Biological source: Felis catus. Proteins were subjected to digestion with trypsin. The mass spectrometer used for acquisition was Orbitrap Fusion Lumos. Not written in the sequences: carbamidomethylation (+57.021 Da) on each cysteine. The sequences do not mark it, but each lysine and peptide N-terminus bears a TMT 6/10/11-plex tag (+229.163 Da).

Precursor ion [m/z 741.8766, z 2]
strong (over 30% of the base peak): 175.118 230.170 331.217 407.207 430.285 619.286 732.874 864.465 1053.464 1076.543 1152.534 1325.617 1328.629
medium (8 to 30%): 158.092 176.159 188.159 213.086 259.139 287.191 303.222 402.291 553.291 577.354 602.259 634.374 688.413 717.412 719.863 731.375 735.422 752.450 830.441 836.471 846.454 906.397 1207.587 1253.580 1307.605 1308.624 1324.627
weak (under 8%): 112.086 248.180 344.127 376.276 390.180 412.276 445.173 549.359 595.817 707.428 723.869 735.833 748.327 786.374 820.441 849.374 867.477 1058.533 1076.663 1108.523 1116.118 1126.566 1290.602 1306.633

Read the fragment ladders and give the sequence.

Precursor m/z 741.8766 at 2+ works out to 1481.739 Da neutral mass.

y-ion series, C-terminus onward, starting at 19.018 (water plus a proton):
y1 175.118: +156.100 = R
y3 407.207: +232.089 = perhaps M + T (order unknown)
y5 619.286: +212.079 = perhaps D + P (order unknown)
y6 748.327: +129.041 = E
y7 849.374: +101.047 = T
y8 906.397: +57.023 = G
y9 1053.464: +147.067 = F
y10 1152.534: +99.070 = V
From: last y ion; to: whole peptide (MH+); difference: 330.21 = T with the terminal +229.16

b series, N-terminal end first, starting from the mass of a proton (1.007):
b1 331.217: +330.210 = T with the terminal +229.16
b2 430.285: +99.068 = V
b3 577.354: +147.069 = F
b4 634.374: +57.020 = G
b5 735.422: +101.048 = T
b6 864.465: +129.043 = E
b8 1076.543: +212.078 = perhaps D + P (order unknown)
b9 1207.587: +131.044 = M
b10 1308.624: +101.037 = T
Interval from the last b ion to the full peptide (MH+ less H2O): 156.11 = R

Reading, N- to C-terminus: TVFGTE<gap 212.078>MTR (unresolved stretches are given as masses).

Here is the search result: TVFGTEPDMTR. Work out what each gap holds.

212.078 Da is PD, whose residues add up to 212.080.
The whole peptide comes to 1481.739 Da, against 1481.739 measured.

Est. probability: 0.99
Ion assignments: 407.207: y3, 619.286: y5, 230.170: whole tag, 864.465: b6, 1076.543: b8, 1053.464: y9, 331.217: b1, 175.118: y1, 430.285: b2, 1152.534: y10, 732.874: p-H2O++, 735.422: b5, 906.397: y8, 577.354: b3, 213.086: internal PD, 602.259: y5-NH3, 303.222: a1, 836.471: a6, 634.374: b4, 402.291: a2, 846.454: b6-H2O, 1308.624: b10, 259.139: y2-NH3, 1207.587: b9, 717.412: b5-H2O, 158.092: y1-NH3, 707.428: a5, 849.374: y7, 112.086: R-NH3 immonium, 390.180: y3-NH3, 412.276: b2-H2O, 549.359: a3, 445.173: internal PDMT, 1058.533: b8-H2O, 748.327: y6, 344.127: internal PDM